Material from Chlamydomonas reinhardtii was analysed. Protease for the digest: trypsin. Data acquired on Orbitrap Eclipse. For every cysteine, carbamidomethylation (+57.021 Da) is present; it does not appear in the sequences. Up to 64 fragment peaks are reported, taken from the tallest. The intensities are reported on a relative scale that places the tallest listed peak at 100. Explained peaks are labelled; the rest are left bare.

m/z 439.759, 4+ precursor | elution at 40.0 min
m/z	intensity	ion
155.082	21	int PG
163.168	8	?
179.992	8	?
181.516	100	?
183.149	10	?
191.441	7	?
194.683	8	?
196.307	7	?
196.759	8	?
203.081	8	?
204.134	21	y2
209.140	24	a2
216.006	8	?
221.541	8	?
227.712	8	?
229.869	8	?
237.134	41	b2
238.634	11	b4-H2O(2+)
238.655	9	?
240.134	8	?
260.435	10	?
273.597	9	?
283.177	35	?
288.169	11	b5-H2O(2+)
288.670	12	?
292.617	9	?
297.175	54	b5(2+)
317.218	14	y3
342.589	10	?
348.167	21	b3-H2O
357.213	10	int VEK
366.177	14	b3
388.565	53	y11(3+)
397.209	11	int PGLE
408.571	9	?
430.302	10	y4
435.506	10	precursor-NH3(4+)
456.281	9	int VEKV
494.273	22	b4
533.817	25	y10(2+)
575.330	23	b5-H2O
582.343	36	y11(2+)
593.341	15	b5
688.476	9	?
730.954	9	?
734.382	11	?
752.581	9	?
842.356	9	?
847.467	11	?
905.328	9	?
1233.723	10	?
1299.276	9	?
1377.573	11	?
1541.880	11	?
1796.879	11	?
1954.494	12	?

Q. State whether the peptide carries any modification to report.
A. No reportable modification.

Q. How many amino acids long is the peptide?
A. Number of residues: 16.

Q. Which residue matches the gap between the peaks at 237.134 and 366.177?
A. The spacing of 129.043 matches glutamate (E), whose residue mass is 129.043.

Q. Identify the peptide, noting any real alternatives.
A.
* HVEKVPGLELSHLLGK: confident, 99%

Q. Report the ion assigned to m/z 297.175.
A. m/z 297.175 represents b5(2+), namely the first 5 residues (HVEKV), charge 2+.

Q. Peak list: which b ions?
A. b2, b3, b4 and b5.